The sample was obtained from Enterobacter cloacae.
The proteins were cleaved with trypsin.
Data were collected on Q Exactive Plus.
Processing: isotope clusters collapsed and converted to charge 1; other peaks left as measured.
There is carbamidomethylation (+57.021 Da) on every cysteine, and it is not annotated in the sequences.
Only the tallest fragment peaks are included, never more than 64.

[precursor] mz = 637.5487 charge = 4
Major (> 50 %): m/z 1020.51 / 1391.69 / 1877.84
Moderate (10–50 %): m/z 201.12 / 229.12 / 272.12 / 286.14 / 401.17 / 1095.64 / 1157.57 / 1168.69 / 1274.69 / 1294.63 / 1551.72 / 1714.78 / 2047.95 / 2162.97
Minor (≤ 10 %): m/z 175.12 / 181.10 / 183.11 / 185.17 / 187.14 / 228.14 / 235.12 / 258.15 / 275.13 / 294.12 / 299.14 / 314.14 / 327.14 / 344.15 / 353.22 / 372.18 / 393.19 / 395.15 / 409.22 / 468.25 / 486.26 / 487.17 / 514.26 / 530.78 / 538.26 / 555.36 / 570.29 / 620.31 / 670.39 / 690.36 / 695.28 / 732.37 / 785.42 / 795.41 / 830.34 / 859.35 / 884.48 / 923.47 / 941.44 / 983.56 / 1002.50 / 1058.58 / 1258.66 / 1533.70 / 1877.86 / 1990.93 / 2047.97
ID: GVDLDGIYYCPHHPQGTVEAYR
Conf.: 99%
Other possibilities: -
Elemental formula: C113H163N31O35S
Precursor mass error: +0.3 ppm
Backbone bonds with an ion: 16 of 21
Observed mass: 2546.166 Da
Stretches of unproven order: G1-D3, G16-V18, A20-Y21
Fragment matches: y_15 1877.84, y_9 1020.51, y_12 1391.69, y_14 1714.78, y_10 1157.57, internal TV 201.12, y_13 1551.72, b_3 272.12, y_18 2162.97, y_11 1294.63, y_17 2047.95, internal DLDG 401.17, internal DL 229.12, internal LDG 286.14, y_7 795.41, internal PH 235.12, y_13-H2O 1533.70, internal PHH 372.18, y_1 175.12, y_16 1990.93, internal DLD 344.15, internal YY-CO 299.14, internal GTV 258.15, y_3 409.22, internal HH 275.13, y_10-H2O++ 570.29, internal TV-H2O 183.11, y_8 923.47, y_9-H2O 1002.50, y_4 538.26, internal YY 327.14